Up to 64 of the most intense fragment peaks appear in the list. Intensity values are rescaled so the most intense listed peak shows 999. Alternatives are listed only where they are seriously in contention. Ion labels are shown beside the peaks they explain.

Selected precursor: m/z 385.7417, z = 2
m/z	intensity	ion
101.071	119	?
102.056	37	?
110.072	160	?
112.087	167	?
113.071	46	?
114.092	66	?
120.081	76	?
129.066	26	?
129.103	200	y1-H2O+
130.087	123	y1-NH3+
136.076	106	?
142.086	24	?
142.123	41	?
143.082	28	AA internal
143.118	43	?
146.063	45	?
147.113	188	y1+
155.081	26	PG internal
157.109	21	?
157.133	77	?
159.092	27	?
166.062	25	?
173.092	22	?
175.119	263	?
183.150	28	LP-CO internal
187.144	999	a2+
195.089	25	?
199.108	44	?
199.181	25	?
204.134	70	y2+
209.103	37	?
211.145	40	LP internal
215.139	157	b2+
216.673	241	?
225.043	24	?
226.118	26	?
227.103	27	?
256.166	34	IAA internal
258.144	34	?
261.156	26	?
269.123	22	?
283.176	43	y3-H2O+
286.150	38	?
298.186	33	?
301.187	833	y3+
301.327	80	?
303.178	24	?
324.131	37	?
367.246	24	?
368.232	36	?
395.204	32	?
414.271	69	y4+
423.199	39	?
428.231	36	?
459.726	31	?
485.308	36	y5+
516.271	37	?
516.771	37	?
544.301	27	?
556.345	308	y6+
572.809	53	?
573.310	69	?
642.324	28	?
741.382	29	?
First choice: TIAALPGK
ID confidence: very high, 99%
Mods: none
Formula: C35H63N9O10
Theoretical neutral mass: 769.4698 Da
Cleavages seen: 6 of 7
Source protein: Protein deacetylase HDAC6 (Hdac6, Q9Z2V5)
Precursor neutral mass: 769.469 Da
Order taken from the database: T1-I2

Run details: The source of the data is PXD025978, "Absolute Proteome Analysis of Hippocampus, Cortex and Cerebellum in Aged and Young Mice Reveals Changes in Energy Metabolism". Sample organism: Mus musculus. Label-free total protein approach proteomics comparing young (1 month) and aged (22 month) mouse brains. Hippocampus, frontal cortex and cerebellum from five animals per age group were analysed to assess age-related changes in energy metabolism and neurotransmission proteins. Sample conditions: strain: C57BL/10J; extract: SDS lysate, MED FASP LysC and trypsin digest. The proteins were cleaved with trypsin. For these measurements the instrument was Q Exactive HF and fragmentation was done by HCD.